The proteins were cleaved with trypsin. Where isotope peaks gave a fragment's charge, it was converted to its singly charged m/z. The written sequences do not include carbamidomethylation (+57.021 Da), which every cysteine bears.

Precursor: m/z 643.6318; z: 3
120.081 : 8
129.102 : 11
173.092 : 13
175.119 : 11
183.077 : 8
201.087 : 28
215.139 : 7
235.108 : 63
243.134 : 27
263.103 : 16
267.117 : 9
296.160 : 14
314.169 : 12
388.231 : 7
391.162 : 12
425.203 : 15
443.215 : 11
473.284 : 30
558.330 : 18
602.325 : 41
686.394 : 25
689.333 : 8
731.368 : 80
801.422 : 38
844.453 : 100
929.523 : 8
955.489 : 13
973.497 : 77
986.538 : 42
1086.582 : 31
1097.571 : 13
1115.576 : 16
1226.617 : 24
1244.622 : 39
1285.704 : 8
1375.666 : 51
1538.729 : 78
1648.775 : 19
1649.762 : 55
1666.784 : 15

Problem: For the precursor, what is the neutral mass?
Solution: Computed: 1927.874 Da. Method: (m/z − 1.00728) × 3.

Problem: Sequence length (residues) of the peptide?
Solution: A total of 16 residues.

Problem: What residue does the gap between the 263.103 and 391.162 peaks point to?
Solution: Subtraction gives 128.059, which matches the residue mass of glutamine (Q) (128.059).

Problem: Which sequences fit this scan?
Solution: {"DFQYMEEGKDQGLNVR": "99%"}

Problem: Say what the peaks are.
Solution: 1538.729 = y13 | 235.108 = a2 | 1649.762 = y14-NH3 | 1375.666 = y12 | 986.538 = y9 | 1244.622 = y11 | 801.422 = y7 | 686.394 = y6 | 1226.617 = y11-H2O | 1648.775 = y14-H2O | 558.330 = y5 | 263.103 = b2 | 1115.576 = y10 | 1666.784 = y14 | 1097.571 = y10-H2O | 391.162 = b3 | 175.119 = y1 | 929.523 = y8 | 120.081 = immonium F | 388.231 = y3

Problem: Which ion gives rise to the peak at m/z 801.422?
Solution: m/z: 801.422 | Ion: y7 | Description: the last 7 residues (DQGLNVR), charge 1+

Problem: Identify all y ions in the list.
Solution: y1, y3, y5, y6, y7, y8, y9, y10, y11, y12, y13 and y14.